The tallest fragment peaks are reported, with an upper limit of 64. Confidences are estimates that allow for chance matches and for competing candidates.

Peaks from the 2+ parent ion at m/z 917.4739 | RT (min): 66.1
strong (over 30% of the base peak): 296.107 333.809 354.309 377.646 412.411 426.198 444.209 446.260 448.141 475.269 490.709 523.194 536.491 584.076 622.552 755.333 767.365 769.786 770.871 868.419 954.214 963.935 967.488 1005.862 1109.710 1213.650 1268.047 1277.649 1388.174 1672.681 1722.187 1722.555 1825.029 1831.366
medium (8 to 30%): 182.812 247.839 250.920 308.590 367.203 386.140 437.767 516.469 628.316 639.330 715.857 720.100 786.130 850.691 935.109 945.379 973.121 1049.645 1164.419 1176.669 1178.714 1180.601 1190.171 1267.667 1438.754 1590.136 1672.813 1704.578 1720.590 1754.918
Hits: {"ILDSQPNVVITSSGTM(+15.99)R": 0.90}
PTMs: oxidation on M16
Calculated monoisotopic mass: 1832.9302 Da
Cleavages seen: 5 of 16
Protein match: Acetyl-coenzyme A synthetase (CHLRE_01g071662v5, A0A2K3E8I5)
Residues: 153-169
Organism: Chlamydomonas reinhardtii
Order taken from the database: I1-Q5, N7-V8, T11-R17
Peak labels: y7 755.333, y8 +I 868.419, y9 +V 967.488, y11 +NV 1180.601, y12 +P 1277.649, y12(2+) 639.330, y8-NH3(2+) 426.198, y12-CH4SO 1213.650

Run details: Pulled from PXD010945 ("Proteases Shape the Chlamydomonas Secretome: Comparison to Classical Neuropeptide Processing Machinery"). The specimen is from Chlamydomonas reinhardtii. Recorded for this sample: material: soluble secretome of mating gametes; extract: SDS-PAGE gel slice, tryptic digest. Enzymatic digestion was performed using trypsin. Acquisition instrument: Orbitrap Fusion.